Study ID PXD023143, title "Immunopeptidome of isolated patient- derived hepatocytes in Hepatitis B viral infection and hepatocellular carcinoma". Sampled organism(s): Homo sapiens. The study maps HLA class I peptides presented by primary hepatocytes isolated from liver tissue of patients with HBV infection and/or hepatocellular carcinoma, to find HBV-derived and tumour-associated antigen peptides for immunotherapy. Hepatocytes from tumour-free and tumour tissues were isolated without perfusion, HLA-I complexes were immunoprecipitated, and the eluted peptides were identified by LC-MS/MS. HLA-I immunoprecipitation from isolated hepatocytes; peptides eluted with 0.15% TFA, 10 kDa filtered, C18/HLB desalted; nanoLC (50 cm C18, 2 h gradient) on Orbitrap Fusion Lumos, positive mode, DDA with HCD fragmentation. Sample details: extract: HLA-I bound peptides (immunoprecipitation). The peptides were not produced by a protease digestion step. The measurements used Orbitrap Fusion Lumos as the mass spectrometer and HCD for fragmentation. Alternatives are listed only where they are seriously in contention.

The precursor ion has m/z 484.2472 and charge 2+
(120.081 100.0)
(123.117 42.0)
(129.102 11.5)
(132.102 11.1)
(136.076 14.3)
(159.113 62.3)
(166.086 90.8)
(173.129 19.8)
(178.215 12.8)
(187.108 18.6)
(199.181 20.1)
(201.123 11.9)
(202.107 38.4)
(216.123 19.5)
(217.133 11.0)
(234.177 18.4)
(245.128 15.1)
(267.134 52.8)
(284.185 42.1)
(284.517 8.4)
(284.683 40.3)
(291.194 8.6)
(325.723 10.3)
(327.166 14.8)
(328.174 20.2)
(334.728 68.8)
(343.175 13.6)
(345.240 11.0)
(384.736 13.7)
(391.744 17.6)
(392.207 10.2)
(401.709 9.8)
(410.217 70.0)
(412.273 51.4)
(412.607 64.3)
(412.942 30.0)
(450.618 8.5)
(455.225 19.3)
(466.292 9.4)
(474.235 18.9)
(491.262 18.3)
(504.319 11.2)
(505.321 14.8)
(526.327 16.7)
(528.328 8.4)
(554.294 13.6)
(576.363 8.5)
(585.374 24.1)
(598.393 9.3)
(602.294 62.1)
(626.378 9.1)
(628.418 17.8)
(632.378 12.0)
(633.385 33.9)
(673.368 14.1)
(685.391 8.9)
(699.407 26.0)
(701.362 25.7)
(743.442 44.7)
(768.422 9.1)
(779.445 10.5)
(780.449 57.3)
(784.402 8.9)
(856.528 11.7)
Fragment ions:
120.081 → imm. F
166.086 → y1
217.133 → a2
245.128 → b2
267.134 → y2
327.166 → PSAA internal
455.225 → PSAAQ internal
474.235 → b5
554.294 → PSAAQV internal
602.294 → b6
673.368 → a7
701.362 → b7
784.402 → b8-H2O
Ranking:
- FPSAAQVTF - 99%
Share of listed intensity explained: 28%
Bonds covered: 5 of 8
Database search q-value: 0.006
Source protein: Metalloreductase STEAP3 (STEAP3, Q658P3)
Protein positions: 68-76
Taxon: Homo sapiens
Precursor neutral mass: 966.480 Da